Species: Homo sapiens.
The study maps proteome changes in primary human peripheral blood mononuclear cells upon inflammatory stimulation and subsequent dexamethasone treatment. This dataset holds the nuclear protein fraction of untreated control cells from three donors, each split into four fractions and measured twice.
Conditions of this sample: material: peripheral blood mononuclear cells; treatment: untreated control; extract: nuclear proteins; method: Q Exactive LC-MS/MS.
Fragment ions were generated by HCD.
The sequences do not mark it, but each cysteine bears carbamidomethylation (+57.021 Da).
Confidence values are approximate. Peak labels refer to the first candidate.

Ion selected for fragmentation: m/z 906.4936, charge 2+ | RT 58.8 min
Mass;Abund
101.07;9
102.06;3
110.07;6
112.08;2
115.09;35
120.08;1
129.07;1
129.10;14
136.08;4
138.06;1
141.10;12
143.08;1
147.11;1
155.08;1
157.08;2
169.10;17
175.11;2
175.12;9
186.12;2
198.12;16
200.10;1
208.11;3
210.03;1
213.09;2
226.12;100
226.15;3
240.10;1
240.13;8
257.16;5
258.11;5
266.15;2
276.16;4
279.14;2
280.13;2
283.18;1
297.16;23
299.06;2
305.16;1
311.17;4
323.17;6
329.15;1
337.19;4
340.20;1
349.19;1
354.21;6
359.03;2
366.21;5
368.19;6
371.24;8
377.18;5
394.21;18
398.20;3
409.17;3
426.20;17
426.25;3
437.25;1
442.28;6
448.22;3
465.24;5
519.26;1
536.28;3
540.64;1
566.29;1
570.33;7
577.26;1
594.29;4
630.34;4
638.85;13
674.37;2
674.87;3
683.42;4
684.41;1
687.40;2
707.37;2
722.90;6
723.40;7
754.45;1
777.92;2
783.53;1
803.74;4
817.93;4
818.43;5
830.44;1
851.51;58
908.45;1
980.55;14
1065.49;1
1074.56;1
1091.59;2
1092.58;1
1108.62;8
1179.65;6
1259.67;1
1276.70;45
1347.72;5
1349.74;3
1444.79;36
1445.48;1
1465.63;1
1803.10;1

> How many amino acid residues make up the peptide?
Number of residues: 18.

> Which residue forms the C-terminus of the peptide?
R (arginine).

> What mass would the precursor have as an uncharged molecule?
Taking the proton mass 1.00728 off the m/z and then multiplying by 2 gives 1810.973 Da.

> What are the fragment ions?
175.12 → y1
371.24 → y3
442.28 → y4
570.33 → y5
683.42 → y6
754.45 → y7
851.51 → y8
980.55 → y9
1108.62 → y10
1179.65 → y11
1276.70 → y12
638.85 → y12²⁺
1347.72 → y13
674.37 → y13²⁺
1444.79 → y14
722.90 → y14²⁺
143.08 → b2
240.13 → b3
368.19 → b4
465.24 → b5
536.28 → b6
257.16 → y2-NH3
354.21 → y3-NH3
1091.59 → y10-NH3
1259.67 → y12-NH3
630.34 → y12-NH3²⁺
777.92 → y15-H2O²⁺
448.22 → b5-NH3
519.26 → b6-NH3
115.09 → a2
340.20 → a4
141.10 → internal AP-CO
169.10 → internal AP
198.12 → internal PQ-CO
200.10 → internal AQ
226.12 → internal PQ
240.10 → internal QE-H2O
258.11 → internal QE
266.15 → internal PAP
297.16 → internal APQ
323.17 → internal PQP
329.15 → internal AQE
337.19 → internal PAPA
394.21 → internal APQP
426.20 → internal PAQE
594.29 → internal PAPAQE
101.07 → imm Q
102.06 → imm E
723.40 → y14²⁺+i

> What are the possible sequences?
1. AAPQPAPAQEPAIQAPVR: 99%

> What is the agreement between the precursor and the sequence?
The calculated m/z comes out at 906.4918, for an error of +2.0 ppm.

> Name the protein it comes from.
AP2-associated protein kinase 1 (AAK1, Q2M2I8), residues 581 to 598.